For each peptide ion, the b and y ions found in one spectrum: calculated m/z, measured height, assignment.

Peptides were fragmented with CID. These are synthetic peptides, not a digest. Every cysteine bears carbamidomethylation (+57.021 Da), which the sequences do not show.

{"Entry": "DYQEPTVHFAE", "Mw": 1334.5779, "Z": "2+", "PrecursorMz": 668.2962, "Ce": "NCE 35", "mz_array": [1188.532,1117.495,1057.495,970.427,929.436,833.368,800.394,703.341,610.783,602.293,594.770,559.251,536.199,529.251,503.225,485.717,407.156,400.701,366.166,301.650,279.098], "intensity_array": [18,3,6,4,29,9,85,3,3,4,100,2,34,21,15,1,10,3,2,3,5], "label": ["b10","b9","y9","b8","y8","b7","y7","y6","y10^2+","y5","b10^2+","b9^2+","b4","y9^2+","y4","b8^2+","b3","y7^2+","y3","y5^2+","b2"]}

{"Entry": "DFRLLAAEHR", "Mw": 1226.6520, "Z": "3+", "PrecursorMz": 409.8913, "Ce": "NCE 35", "mz_array": [916.489,787.446,716.409,645.372,583.295,556.820,532.288,527.277,512.258,483.286,458.748,441.220,419.204,394.227,358.708,348.693,323.190,312.178,292.151,256.632,221.114,175.119,156.593], "intensity_array": [7,13,43,53,90,3,43,10,100,23,3,73,10,17,33,3,20,73,40,57,10,17,13], "label": ["b8","b7","b6","b5","y5","y9^2+","b4","b9^2+","y4","y8^2+","b8^2+","y3","b3","b7^2+","b6^2+","y6^2+","b5^2+","y2","y5^2+","y4^2+","y3^2+","y1","y2^2+"]}

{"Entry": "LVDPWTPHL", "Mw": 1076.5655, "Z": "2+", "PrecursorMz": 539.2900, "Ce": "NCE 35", "mz_array": [964.489,865.420,809.419,750.393,712.366,653.341,611.319,482.748,473.743,467.261,433.214,425.239,375.700,366.214,328.187,327.174,269.161,213.160], "intensity_array": [2,100,2,70,9,5,5,2,4,9,63,3,16,13,41,4,5,30], "label": ["y8","y7","b7","y6","b6","y5","b5","y8^2+","b8^2+","y4","y7^2+","b4","y6^2+","y3","b3","y5^2+","y2","b2"]}

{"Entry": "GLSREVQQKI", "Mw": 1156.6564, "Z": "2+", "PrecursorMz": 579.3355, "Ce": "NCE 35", "mz_array": [1026.569,987.558,900.526,898.474,770.416,744.425,642.357,615.382,543.289,516.314,513.788,494.283,449.741,414.246,388.255,385.711,260.197,258.145], "intensity_array": [4,2,2,100,84,2,53,5,11,4,36,5,10,5,4,9,14,2], "label": ["b9","y8","y7","b8","b7","y6","b6","y5","b5","y4","b9^2+","y8^2+","b8^2+","b4","y3","b7^2+","y2","b3"]}

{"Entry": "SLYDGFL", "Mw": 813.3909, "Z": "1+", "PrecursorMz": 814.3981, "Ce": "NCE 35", "mz_array": [683.304,614.282,536.235,479.214,451.219,364.187,336.192,279.170], "intensity_array": [100,22,7,9,4,2,3,2], "label": ["b6","y5","b5","b4","y4","b3","y3","y2"]}

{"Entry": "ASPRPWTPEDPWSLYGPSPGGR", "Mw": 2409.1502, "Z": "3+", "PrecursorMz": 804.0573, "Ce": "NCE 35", "mz_array": [1420.664,1273.632,1176.580,1137.532,1126.548,1118.526,1090.016,1022.505,1012.979,999.971,990.500,969.463,951.444,920.936,903.468,893.463,892.426,858.405,810.894,796.410,790.384,759.355,754.352,710.836,695.362,694.833,637.320,627.321,570.299,569.270,495.754,473.247,452.238,412.230,398.709,395.696,386.215,256.129], "intensity_array": [2,3,2,15,3,2,2,4,18,2,11,3,1,87,12,24,100,3,7,8,59,2,14,8,6,2,22,81,60,3,1,2,1,2,1,3,8,1], "label": ["b12","y12","y11","b10","y20^2+","b21^2+","b20^2+","b9","b18^2+","y18^2+","y10","b17^2+","y17^2+","b16^2+","y9","b8","b15^2+","y16^2+","b14^2+","b7","y8","y14^2+","b13^2+","b12^2+","b6","y13^2+","y12^2+","y7","y6","b10^2+","y10^2+","y5","y9^2+","b4","b7^2+","y8^2+","y4","b3"]}

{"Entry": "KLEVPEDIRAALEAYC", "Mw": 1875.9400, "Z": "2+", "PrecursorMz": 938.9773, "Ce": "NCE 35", "mz_array": [1748.852,1698.906,1635.768,1535.843,1506.726,1464.806,1407.657,1335.763,1310.604,1222.679,1181.562,1151.642,1080.605,1066.535,953.451,924.504,874.930,849.957,811.420,797.350,768.425,753.867,732.906,726.313,704.332,696.393,668.385,655.276,611.843,542.192,533.771,470.297,413.149,371.229,342.112], "intensity_array": [3,2,7,5,12,5,100,8,3,6,7,3,4,80,8,2,1,67,48,1,27,2,10,2,7,3,3,3,2,2,3,24,2,3,7], "label": ["y15","b15","y14","b14","y13","b13","y12","b12","y11","b11","y10","b10","b9","y9","y8","b8","y15^2+","b15^2+","b7","y7","b14^2+","y13^2+","b13^2+","y6","y12^2+","b6","b12^2+","y5","b11^2+","y4","y9^2+","b4","y3","b3","y2"]}

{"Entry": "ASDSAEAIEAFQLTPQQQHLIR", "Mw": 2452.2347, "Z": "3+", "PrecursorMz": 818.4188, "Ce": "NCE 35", "mz_array": [1434.675,1333.627,1233.706,1220.543,1191.606,1148.090,1140.069,1120.622,1092.484,1090.577,1047.061,1026.985,1019.574,1011.542,947.021,945.416,922.522,911.502,874.379,854.960,794.463,790.439,754.920,745.336,681.386,666.405,632.252,617.357,561.215,538.346,510.291,461.764,432.173,401.287,397.735,361.135,333.706,274.103,269.677], "intensity_array": [9,8,2,2,3,40,9,8,8,26,35,3,14,100,90,14,8,83,17,50,12,71,44,31,19,3,27,9,37,10,49,3,11,2,2,13,1,7,2], "label": ["b14","b13","y10","b12","y21^2+","y20^2+","b21^2+","y9","b11","y19^2+","y18^2+","b19^2+","y8","y17^2+","y16^2+","b10","y7","y15^2+","b9","y14^2+","y6","y13^2+","y12^2+","b8","y11^2+","y5","b7","y10^2+","b6","y4","y8^2+","y7^2+","b5","y3","y6^2+","b4","y5^2+","b3","y4^2+"]}

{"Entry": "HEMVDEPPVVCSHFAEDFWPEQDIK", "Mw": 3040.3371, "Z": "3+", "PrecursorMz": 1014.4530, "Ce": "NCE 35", "mz_array": [1908.822,1748.792,1661.759,1524.701,1452.646,1448.123,1391.581,1388.125,1380.592,1377.632,1334.068,1322.605,1306.595,1293.560,1273.071,1270.038,1215.557,1205.517,1177.552,1156.991,1151.036,1133.530,1102.510,1063.951,1062.526,1053.983,1034.461,1004.449,990.417,954.915,935.393,932.903,915.457,874.899,868.382,838.340,832.863,831.383,762.854,759.329,741.287,729.378,647.284,632.325,612.245,517.734,503.282,497.218,458.232,398.149,375.224], "intensity_array": [2,2,2,10,16,12,33,75,5,20,4,30,10,4,38,4,27,2,12,64,100,9,4,23,22,2,6,6,28,7,2,8,15,4,11,2,10,5,2,11,30,50,1,2,16,1,4,8,2,3,2], "label": ["y15","y14","y13","y12","y24^2+","b24^2+","b23^2+","y23^2+","b12","y11","b22^2+","y22^2+","y10","b11","y21^2+","b21^2+","y20^2+","b20^2+","y9","b19^2+","y19^2+","b10","y18^2+","b18^2+","y8","y17^2+","b9","y16^2+","b17^2+","y15^2+","b8","b16^2+","y7","y14^2+","b15^2+","b7","b14^2+","y13^2+","y12^2+","b13^2+","b6","y6","b11^2+","y5","b5","b9^2+","y4","b4","y7^2+","b3","y3"]}